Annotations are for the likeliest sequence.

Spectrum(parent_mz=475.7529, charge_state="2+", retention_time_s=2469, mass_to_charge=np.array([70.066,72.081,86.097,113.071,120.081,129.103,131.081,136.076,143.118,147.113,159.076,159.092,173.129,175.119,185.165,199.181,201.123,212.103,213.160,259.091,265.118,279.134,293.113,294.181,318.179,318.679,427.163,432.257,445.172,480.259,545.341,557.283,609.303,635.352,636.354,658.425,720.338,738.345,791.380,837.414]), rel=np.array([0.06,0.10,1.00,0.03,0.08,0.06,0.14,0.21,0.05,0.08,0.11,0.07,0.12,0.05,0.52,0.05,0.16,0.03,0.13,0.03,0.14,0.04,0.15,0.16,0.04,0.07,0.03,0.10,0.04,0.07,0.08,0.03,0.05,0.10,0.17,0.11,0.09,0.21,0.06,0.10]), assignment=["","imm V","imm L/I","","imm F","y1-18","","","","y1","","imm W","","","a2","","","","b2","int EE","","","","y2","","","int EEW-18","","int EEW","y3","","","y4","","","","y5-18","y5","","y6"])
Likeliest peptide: IVEEWFK, almost certain, 99%
Modifications: none
Elemental formula: C47H67N9O12
Precursor error: +0.3 ppm
Cleavages seen: 6 of 6
Species: Psylliodes chrysocephalus
Order not shown by the fragments: none

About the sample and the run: Organism(s): Psylliodes chrysocephalus. Conditions of this sample: material: whole body, adult females (pool of 4). Peptides were produced with trypsin as the protease. Data were collected with HCD fragmentation on Q Exactive.